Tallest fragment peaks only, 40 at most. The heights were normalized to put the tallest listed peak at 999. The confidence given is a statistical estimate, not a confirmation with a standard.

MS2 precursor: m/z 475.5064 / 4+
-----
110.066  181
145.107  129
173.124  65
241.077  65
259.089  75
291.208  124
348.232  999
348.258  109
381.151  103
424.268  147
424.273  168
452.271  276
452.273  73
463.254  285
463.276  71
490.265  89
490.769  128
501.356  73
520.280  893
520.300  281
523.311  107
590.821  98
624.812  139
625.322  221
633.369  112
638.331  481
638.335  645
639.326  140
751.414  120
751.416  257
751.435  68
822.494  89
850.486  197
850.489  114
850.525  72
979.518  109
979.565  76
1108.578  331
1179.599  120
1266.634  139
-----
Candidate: (itraq4)-LGHADLVEEASLGDGK(itraq4), secure, 99%
PTMs: an iTRAQ 4-plex tag on the N-terminus and an iTRAQ 4-plex tag on K16 | Error: -1.3 ppm | Matched intensity: 64% | Order not shown by the fragments: L1-H3
Assigned peaks:
y2 348.232
y4 520.280
b5 638.335
b9 1108.578
y3 463.254
b6 751.416
a3 424.273
b11-H2O 2+ 624.812
b11 1266.634
whole tag 145.107
y1 291.208
b10 1179.599
b7 850.489
y5 633.369
b8 979.518
b4 523.311
internal GHAD 381.151
a7 822.494
b8 2+ 490.265
internal EE 259.089
b3 452.273

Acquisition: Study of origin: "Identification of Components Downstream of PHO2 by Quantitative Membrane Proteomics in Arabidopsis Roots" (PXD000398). The sample is from Arabidopsis thaliana. Sample conditions: material: root; fraction: SCX fraction 48. Digestion protease: trypsin. Spectra from TripleTOF 5600.